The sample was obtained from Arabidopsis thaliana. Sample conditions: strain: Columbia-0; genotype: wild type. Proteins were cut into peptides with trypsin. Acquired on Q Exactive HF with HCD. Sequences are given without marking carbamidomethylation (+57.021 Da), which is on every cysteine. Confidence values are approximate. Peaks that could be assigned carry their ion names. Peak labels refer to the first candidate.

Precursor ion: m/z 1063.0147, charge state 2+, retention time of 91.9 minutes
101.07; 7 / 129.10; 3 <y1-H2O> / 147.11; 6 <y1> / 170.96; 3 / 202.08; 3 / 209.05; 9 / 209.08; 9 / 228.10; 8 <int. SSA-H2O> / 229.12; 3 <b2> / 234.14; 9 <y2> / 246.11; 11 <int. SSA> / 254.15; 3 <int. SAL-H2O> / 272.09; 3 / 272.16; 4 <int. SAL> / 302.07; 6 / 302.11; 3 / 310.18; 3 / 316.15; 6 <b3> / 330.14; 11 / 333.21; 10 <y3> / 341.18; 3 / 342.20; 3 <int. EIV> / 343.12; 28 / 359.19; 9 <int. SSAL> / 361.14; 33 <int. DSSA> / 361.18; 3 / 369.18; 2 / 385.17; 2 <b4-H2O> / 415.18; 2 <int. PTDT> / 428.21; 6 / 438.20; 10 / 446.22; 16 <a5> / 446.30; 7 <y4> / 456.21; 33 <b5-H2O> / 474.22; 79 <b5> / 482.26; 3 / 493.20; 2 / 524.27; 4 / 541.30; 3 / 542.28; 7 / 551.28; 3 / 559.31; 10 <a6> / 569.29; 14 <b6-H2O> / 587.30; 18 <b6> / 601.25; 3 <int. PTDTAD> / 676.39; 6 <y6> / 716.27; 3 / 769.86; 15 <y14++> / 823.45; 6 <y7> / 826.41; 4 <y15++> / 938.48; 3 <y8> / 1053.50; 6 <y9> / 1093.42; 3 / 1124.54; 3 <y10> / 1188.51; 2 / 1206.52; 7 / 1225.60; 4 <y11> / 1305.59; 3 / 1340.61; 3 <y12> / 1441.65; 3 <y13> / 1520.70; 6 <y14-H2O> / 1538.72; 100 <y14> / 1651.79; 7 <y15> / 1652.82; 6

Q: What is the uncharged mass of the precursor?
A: Result 2124.015 Da; calc: (m/z − 1.00728) × 2.

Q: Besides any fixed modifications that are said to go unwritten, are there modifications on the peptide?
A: None.

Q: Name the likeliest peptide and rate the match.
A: IDSSALPTDTADDFTEIVSK (99%)

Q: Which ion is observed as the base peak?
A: The peak at m/z 1538.72 is y14: the last 14 residues (PTDTADDFTEIVSK), charge 1+.